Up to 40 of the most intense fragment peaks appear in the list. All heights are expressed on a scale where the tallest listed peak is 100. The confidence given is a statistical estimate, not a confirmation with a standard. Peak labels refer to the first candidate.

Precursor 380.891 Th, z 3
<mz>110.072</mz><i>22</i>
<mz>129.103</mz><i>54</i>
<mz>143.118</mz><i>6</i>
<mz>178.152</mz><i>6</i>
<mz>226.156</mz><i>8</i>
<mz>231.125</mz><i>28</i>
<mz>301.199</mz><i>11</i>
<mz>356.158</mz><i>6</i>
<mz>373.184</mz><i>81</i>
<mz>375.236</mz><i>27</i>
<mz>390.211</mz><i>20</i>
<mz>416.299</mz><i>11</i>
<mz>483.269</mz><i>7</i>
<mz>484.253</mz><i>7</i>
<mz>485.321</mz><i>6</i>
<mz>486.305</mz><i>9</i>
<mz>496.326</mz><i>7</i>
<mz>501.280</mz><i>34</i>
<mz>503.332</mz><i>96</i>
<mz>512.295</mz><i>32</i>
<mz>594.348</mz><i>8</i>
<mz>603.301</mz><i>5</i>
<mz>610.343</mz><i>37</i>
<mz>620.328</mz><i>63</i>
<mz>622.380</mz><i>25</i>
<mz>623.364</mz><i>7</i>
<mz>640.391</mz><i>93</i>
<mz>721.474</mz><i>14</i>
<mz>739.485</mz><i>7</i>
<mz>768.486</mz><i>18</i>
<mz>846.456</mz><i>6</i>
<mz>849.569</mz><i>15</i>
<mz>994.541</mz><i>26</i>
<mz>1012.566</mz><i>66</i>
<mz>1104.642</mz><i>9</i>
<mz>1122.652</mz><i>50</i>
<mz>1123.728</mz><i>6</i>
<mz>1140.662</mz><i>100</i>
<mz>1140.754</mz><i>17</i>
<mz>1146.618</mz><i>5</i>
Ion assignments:
  416.299 y3+
  503.332 y4+
  640.391 y5+
  768.486 y6+
  373.184 b3+
  501.280 b4+
  129.103 y1-H2O+
  485.321 y4-H2O+
  486.305 y4-NH3+
  622.380 y5-H2O+
  623.364 y5-NH3+
  356.158 b3-NH3+
  483.269 b4-H2O+
  484.253 b4-NH3+
  620.328 b5-H2O+
  1140.662 p+
  110.072 H immonium
Ranked matches: {"RTDKHSLRK": "very high"}
Modifications: none; Formula: C47H85N19O14; Theoretical neutral mass: 1139.6523 Da; Intensity explained: 61%; Bond coverage: 4 of 8; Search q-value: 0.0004; From protein: Histone-lysine N-methyltransferase NSD2 (NSD2, O96028); Location: 550-558; Neutral mass: 1139.651 Da; Order not fixed by the main ion series: R1-D3, L7-K9

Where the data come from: The material is from Homo sapiens. Immunopeptidomics of the human ECN90 beta-cell line, resting or exposed to interferon-alpha, to see how the cytokine changes the HLA class I peptide repertoire. Only interferon-alpha-treated runs are present in this subset, with biological replicates split into odd and even HPLC fractions. Experimental condition: strain: ECN90 beta-cell line; material: pancreatic beta cells; treatment: interferon-alpha; fraction: even HPLC fractions pool. The samples were not digested with a protease. The data come from Q Exactive HF.